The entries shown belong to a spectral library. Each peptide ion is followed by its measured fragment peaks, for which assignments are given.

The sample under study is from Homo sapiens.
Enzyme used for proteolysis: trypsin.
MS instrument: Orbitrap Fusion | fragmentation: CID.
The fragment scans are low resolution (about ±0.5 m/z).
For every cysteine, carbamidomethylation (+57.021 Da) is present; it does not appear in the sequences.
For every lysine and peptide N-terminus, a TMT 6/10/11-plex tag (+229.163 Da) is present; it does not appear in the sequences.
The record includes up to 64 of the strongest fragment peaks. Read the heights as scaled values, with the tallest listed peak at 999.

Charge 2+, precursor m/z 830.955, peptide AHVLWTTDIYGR
809.41:999
813.07:489
822.00:444 = p-H2O 2+
623.17:427 = y5
508.51:385 = y4
798.93:363
778.61:334
816.20:320
1153.30:293
795.10:288
1124.28:273 = y9
1011.10:214
1037.95:205
704.75:202
819.09:201
650.42:187 = b4
814.94:187
803.29:166
765.72:163
1360.57:158 = y11
804.28:151
537.24:147 = b3
806.72:147
1019.24:131
376.23:131
438.28:131 = b2
577.40:129 = b8 2+
709.20:127
800.19:120
748.20:119
767.04:117
761.81:116
773.06:114
1223.49:114 = y10
1167.04:110
811.75:106
1106.39:104 = y9-H2O
1503.82:101
787.26:99
301.20:98 = b1
599.38:96
805.55:91
759.35:90
717.71:90
933.53:90
785.32:83
774.48:82
659.31:81
781.83:80
1506.79:79
960.26:79
1044.21:77
820.53:77
1168.28:76
797.87:75
752.28:74
738.98:73
797.20:72
505.40:72
789.10:72
1018.02:71
801.15:71
780.24:71
1028.32:69
Reliability: near certain, 99%

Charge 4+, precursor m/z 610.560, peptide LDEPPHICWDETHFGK
580.31:999 = y3
628.26:860
433.35:739 = y2
853.07:679
587.29:553 = b3
761.66:516 = y10 2+
862.11:508 = b12 2+
459.84:502 = b6 2+
704.96:502 = y9 2+
589.11:490
811.14:476
655.44:432
811.84:422 = b11 2+
458.29:387 = b2
603.14:368
747.23:368 = b10 2+
553.92:335 = y11 3+
592.28:331
419.16:326
585.90:317
409.83:313
445.83:308
746.58:302
620.82:280
581.49:255 = y3 isotope
669.81:246
599.87:235
618.51:234
376.29:226 = y1
601.35:221
579.16:218
685.45:203
598.78:192
516.49:192 = b7 2+
839.40:188
624.88:184 = y8 2+
474.39:177
434.42:176 = y2 isotope
596.61:175 = b8 2+
840.24:169
359.18:167
829.78:166
597.74:162
757.34:151
667.13:145
560.28:144
684.38:142 = b4
515.42:139
602.19:135
660.22:131
465.30:128
595.90:127
506.39:126
447.32:122
765.51:118
696.39:115
554.94:111
766.12:110
575.40:109
689.08:108
766.87:108
661.25:106
756.29:104
588.21:103 = b3 isotope
Reliability: near certain, 99%

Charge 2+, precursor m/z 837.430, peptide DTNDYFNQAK
675.28:999 = b4
999.49:997 = y6
828.63:570 = p-H2O 2+
805.28:381
815.35:255
1516.81:244
819.47:203 = y5-NH3
1518.79:190
376.32:189 = y1
1519.71:187
1329.48:185 = y9
689.38:165 = y4
447.31:150 = y2
1298.42:140 = b9
1227.28:138 = b8
1517.78:133
1515.75:130
985.21:121 = b6
676.23:115 = b4 isotope
806.54:113
345.24:109 = b1
1228.27:106 = b8 isotope
1444.68:99
1099.19:82 = b7
773.36:70
575.36:68 = y3
1114.22:68
783.92:67
810.21:61 = a5
820.46:60 = y5-NH3 isotope
560.21:59 = b3
1499.65:57
758.86:56
1501.68:55
1100.31:54 = b7 isotope
804.22:54
822.57:51
1498.70:48
1299.39:47 = b9 isotope
1330.48:43 = y9 isotope
558.18:41
957.21:41
982.21:41
760.07:40
1316.39:40
788.19:40
603.32:39
446.25:39 = b2
821.34:38
829.96:34
1500.70:33
801.74:33
672.32:33 = y4-NH3
800.91:33
690.43:32 = y4 isotope
578.21:31
802.56:31
577.26:30
658.22:30 = b4-NH3
1097.25:30
1445.80:29
561.24:29 = b3 isotope
674.05:28
1520.66:28
Reliability: near certain, 99%

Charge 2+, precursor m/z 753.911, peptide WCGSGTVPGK
722.29:999
530.40:615 = y3
977.37:410 = b7
732.55:317
744.98:180 = p-H2O 2+
878.27:166 = b6
1091.50:147 = y9
731.27:144
1351.56:131
713.15:121
959.41:117 = b7-H2O
1349.56:112
704.00:102
931.48:90 = y8
376.37:86 = y1
1352.57:85
777.29:84 = b5
629.61:76
416.28:76
1350.51:75
723.61:74
735.88:74
702.87:72
856.32:70 = y7-H2O
687.87:66
576.26:65 = b2
718.65:64
720.36:64 = b4
531.56:63 = y3 isotope
1073.25:61
1277.41:55
230.22:54
787.37:50 = y6
949.28:49
700.49:47
738.74:45
1348.50:41
708.50:39
444.25:39
633.28:36 = b3
860.33:36 = b6-H2O
730.28:36 = y5
623.46:34
729.25:33
874.49:32 = y7
727.07:31
388.31:31 = a1
933.19:31
717.57:30
850.23:29
834.14:27
675.84:27
1074.32:27
737.55:26
1064.30:26
743.22:24
683.15:23
879.42:23 = b6 isotope
1000.40:23
701.51:22
846.16:21
1333.52:20
659.47:20
726.21:20
Reliability: near certain, 99%